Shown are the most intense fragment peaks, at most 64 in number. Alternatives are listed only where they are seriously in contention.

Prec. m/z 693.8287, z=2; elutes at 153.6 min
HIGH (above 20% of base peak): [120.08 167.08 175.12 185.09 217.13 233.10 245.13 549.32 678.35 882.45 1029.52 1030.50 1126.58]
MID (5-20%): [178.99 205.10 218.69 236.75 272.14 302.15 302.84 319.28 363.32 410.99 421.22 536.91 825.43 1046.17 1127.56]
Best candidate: EMPFGFEFLNR
Assignment confidence: 0.99
Other contenders: none
Modified residues: none
Chemical formula: C65H91N15O17S
Mass error: -0.7 ppm
Matched intensity: 67%
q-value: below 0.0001
From protein: DNA helicase (PMI2478, B4EWU5)
Taxon: Proteus mirabilis
Observed mass: 1385.643 Da
Assigned peaks: {"imm F": 120.08, "y1": 175.12, "int FG": 205.10, "int PF-CO": 217.13, "a2": 233.10, "int PF": 245.13, "y2-NH3": 272.14, "int PFG": 302.15, "y4": 549.32, "y5": 678.35, "y6": 825.43, "y7": 882.45, "y8": 1029.52, "y9": 1126.58}

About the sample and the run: The study's record names Candida albicans and Proteus mirabilis HI4320. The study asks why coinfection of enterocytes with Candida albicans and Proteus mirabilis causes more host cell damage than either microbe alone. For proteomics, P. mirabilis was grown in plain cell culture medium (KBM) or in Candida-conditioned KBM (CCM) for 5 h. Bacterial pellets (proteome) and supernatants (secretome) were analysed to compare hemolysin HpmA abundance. The sample: strain: HI4320; medium: KBM cell culture medium; treatment: none (unconditioned medium); time: 5 h. The enzyme used for digestion was trypsin. Instrument | Q Exactive HF.